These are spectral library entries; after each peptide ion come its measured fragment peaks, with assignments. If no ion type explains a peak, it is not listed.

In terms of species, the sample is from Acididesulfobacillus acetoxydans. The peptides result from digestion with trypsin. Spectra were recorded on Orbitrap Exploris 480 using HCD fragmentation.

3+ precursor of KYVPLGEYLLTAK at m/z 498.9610
102.055;37 "E immonium"
129.103;37 "y1-H2O"
130.087;9 "y1-NH3"
136.076;100 "Y immonium"
147.114;29 "y1"
159.077;12 "int. GE-CO"
183.151;18 "int. PL-CO"
187.072;27 "int. GE"
201.125;19 "y2-NH3"
211.146;12 "int. PL"
218.153;18 "y2"
249.161;20 "int. YL-CO"
268.168;10 "int. PLG"
277.158;11 "int. YL"
310.214;7 "int. VPL"
319.198;49 "y3"
350.138;12 "int. GEY"
354.722;11 "y6++"
373.225;20 "b3-H2O"
391.237;65 "b3"
397.213;15 "int. PLGE"
414.275;7 "y4-H2O"
432.283;73 "y4"
470.282;12 "b4-H2O"
488.289;67 "b4"
545.370;55 "y5"
601.372;25 "b5"
658.388;31 "b6"
708.432;64 "y6"
787.435;42 "b7"
837.481;8 "y7"
876.495;9 "y8-H2O"
894.494;46 "y8"
950.512;15 "b8"
Estimated probability: 99%

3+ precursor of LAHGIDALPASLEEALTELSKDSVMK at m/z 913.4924
110.071;25 "H immonium"
129.103;20 "y1-H2O"
130.087;20 "y1-NH3"
147.114;21 "y1"
278.154;29 "y2"
322.189;34 "b3"
379.210;21 "b4"
492.295;21 "b5"
571.324;18 "b12-H2O++"
607.324;29 "b6"
661.358;22 "y12++"
678.362;33 "b7"
744.891;23 "b15++"
791.438;75 "b8"
794.409;26 "y7"
852.111;47 "y24+++"
852.451;100 "y24+++ iso1"
907.496;39 "y8"
974.503;29 "y18++"
975.009;58 "y18++ iso1"
1036.539;41 "y9"
1066.582;21 "y20++"
1137.590;45 "y10"
1250.679;28 "y11"
1450.756;22 "y13"
Estimated probability: 99%